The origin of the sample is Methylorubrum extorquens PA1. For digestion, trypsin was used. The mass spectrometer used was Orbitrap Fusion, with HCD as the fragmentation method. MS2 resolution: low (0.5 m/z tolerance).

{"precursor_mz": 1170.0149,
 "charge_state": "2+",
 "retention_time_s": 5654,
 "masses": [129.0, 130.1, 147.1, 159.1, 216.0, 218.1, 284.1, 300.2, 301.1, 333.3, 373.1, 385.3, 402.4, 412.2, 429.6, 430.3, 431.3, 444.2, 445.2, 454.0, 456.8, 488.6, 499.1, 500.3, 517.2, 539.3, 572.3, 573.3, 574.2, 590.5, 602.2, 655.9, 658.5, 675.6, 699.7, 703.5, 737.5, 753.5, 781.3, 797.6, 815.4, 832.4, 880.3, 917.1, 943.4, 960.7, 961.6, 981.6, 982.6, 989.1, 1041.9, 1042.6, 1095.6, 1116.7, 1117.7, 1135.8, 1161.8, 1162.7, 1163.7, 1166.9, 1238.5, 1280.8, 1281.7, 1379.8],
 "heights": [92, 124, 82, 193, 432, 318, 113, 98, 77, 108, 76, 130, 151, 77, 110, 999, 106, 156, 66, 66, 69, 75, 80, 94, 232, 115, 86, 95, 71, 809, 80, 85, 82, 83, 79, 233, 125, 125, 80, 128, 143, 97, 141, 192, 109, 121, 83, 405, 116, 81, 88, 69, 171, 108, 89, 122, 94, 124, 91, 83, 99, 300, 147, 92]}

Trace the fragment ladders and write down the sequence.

The precursor's neutral mass is 2338.015 Da, given m/z 1170.0149 and charge 2+.

The y ladder begins at 19.018 (water plus a proton) and is read from the C-terminus:
y1 147.1: +128.1 = K/Q
y2 218.1: +71.0 = A
y3 333.3: +115.2 = D
y4 430.3: +97.0 = P
y5 590.5: +160.2 = C(+57.02)
y6 737.5: +147.0 = F
y8 981.6: +244.1 = possibly D + E, or F + P, or L/I + M, or M(+15.99) + P
y9 1095.6: +114.0 = N
y11 1280.8: +185.2 = possibly A + N, or G + K/Q
y12 1379.8: +99.0 = V
Going from the last y ion to the whole peptide (MH+): 959.2 = residues not identified by this step

b ions read from the N-terminal end; the starting point is a proton (1.007):
b2 216.0: +215.0 = possibly K/Q + S, or N + T
b3 402.4: +186.4 = W
b4 517.2: +114.8 = D
b5 703.5: +186.3 = W
b6 832.4: +128.9 = E
b7 960.7: +128.3 = K/Q
b ion 1116.7: +156.0 = possibly R, or G + V

Between the cleavages of b 1116.7 and y 1280.8, by the precursor mass: 57.5 = G
Between the cleavages of b 1116.7 and y 1095.6, by the precursor mass: 127.7 = K/Q

Sequence with mass gaps: <gap 215.0>WDWE(K/Q)VG(K/Q)N<gap 244.1>FC[Carbamidomethyl]PDA(K/Q).

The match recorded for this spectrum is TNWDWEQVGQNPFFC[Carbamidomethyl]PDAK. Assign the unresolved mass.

TN accounts for the 215.0 gap (calc. 215.091).
PF accounts for the 244.1 gap (calc. 244.121).
Calculated mass 2338.011 Da; observed 2338.015 Da.

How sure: 99%
Ions assigned: 147.1 (y1), 159.1 (imm(W)), 216.0 (b2), 218.1 (y2), 333.3 (y3), 385.3 (b3-17), 402.4 (b3), 412.2 (y4-18), 430.3 (y4), 431.3 (y4 M+1), 500.3 (b4-17), 517.2 (b4), 572.3 (y5-18), 590.5 (y5), 703.5 (b5), 737.5 (y6), 815.4 (b6-17), 832.4 (b6), 943.4 (b7-17), 960.7 (b7), 961.6 (b7 M+1), 981.6 (y8), 982.6 (y8 M+1), 1042.6 (b8-17), 1095.6 (y9), 1116.7 (b9), 1117.7 (b9 M+1), 1280.8 (y11), 1281.7 (y11 M+1), 1379.8 (y12)